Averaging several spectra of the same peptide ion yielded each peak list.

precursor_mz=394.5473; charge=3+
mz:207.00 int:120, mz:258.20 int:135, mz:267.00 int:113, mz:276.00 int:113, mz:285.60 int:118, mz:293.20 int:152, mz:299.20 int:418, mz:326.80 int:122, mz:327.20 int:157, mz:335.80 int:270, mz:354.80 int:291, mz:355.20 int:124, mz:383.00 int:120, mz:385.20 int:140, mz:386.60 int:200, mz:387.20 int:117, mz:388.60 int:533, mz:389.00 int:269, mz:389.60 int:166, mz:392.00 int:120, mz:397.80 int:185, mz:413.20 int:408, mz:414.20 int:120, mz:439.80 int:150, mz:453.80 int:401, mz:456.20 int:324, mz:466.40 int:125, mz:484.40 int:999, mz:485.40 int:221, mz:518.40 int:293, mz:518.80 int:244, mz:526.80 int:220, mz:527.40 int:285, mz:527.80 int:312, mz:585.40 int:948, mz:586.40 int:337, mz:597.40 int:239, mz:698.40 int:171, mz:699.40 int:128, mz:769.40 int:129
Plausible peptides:
1) ARVEELAHEK, 99%
Modifications: none
Formula: C50H84N16O17
Monoisotopic mass: 1180.6200 Da
Identified fragments: y3+ 413.20 | y4+ 484.40 | y5+ 597.40 | b3+ 327.20 | b4+ 456.20 | b5+ 585.40 | b5++ 293.20 | b6+ 698.40 | b7+ 769.40 | b7++ 385.20 | b8++ 453.80 | b9++ 518.40 | y2-H2O+ 258.20 | a3+ or y5++ 299.20 | p-H2O+++ 388.60 | y3+ M+1 414.20 | y4+ M+1 485.40 | b5+ M+1 586.40

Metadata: organism=Danio rerio. Fragmentation | CID. Expect fragment mass errors of up to 0.5 m/z.